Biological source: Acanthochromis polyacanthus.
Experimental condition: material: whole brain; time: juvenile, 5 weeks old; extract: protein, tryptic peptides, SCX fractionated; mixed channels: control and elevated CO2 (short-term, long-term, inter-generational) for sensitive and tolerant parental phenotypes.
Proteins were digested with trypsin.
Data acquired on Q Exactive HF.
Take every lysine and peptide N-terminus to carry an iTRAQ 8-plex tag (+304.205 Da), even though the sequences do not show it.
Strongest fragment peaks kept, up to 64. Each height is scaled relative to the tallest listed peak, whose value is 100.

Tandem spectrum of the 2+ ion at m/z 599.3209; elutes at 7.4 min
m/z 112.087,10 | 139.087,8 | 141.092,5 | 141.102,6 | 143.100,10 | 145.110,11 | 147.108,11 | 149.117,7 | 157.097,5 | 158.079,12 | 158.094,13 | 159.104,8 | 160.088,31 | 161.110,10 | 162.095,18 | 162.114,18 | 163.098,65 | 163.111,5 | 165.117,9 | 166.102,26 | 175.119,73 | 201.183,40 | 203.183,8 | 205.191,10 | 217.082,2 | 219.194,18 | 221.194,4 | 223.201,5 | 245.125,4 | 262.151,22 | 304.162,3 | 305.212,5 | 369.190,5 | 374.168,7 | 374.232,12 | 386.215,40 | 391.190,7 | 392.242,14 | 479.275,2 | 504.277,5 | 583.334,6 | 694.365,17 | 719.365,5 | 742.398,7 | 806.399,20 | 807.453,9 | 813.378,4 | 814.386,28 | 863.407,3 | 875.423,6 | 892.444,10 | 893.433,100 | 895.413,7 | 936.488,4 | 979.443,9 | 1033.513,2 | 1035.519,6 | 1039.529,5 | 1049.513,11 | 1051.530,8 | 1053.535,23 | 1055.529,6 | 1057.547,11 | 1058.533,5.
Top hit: SSSQLESR (high, 85%); or SSSQLSER (very low, 10%)
More than one peptide fits the precursor and some of the fragments.
Mass error: -2.6 ppm
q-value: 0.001
Fragment matches, assuming the first: 112.087 [immonium R-17] | 158.094 [y1-17] | 175.119 [y1] | 245.125 [y2-17] | 262.151 [y2] | 305.212 [whole tag] | 374.168 [y3-17] | 391.190 [y3] | 392.242 [b1] | 479.275 [b2] | 504.277 [y4] | 694.365 [b4] | 719.365 [y6] | 806.399 [y7] | 807.453 [b5] | 936.488 [b6]